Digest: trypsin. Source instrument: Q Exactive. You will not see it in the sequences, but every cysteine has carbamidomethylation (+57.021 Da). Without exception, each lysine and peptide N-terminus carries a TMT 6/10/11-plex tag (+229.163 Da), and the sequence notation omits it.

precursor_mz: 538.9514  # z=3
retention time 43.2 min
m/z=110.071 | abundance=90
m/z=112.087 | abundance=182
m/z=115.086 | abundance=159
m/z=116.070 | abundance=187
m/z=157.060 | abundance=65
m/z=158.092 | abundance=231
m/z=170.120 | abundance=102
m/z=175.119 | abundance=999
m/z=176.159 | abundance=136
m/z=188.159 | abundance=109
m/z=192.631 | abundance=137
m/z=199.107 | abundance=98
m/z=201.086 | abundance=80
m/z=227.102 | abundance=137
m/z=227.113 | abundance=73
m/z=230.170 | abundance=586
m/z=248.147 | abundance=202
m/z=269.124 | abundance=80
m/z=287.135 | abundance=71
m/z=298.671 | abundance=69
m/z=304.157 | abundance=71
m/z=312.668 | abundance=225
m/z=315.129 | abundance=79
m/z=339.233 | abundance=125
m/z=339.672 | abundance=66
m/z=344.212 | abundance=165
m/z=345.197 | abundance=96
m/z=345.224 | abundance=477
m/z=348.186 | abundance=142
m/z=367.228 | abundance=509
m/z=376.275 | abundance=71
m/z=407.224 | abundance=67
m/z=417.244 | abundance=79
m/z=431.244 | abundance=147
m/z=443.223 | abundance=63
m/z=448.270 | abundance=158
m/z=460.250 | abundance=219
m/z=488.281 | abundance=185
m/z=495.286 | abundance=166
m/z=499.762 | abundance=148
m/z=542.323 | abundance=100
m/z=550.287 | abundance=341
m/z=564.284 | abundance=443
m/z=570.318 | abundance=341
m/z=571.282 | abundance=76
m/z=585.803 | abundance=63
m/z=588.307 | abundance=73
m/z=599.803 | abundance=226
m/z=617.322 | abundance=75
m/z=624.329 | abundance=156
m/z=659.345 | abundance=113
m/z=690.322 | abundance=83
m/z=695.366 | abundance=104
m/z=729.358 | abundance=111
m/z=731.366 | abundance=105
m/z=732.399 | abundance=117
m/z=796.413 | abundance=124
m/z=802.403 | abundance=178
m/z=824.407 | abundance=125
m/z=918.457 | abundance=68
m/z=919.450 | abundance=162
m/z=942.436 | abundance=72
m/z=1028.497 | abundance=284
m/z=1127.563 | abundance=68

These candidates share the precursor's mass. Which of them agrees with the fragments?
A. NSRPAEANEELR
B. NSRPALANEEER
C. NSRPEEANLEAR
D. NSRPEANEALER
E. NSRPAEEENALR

Pick D, NSRPEANEALER. Matched ions (b and y): 7 for A, 5 for B, 9 for C, 15 for D and 5 for E.

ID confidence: 0.99
What each peak is: 175.12 [y(1)+], 230.17 [whole tag], 564.28 [b(8)++], 570.32 [b(3)-NH3+], 1028.50 [y(9)+], 158.09 [y(1)-NH3+], 599.80 [b(9)++], 488.28 [y(4)+], 112.09 [imm(R-NH3)], 802.40 [y(7)+], 344.21 [b(1)+], 499.76 [b(7)++], 431.24 [b(2)+], 796.41 [b(5)-NH3+], 731.37 [y(6)+], 315.13 [EAN internal], 417.24 [y(3)+], 617.32 [y(5)+], 304.16 [y(2)+], 287.14 [y(2)-NH3+], 1127.56 [b(8)+], 407.22 [b(5)++]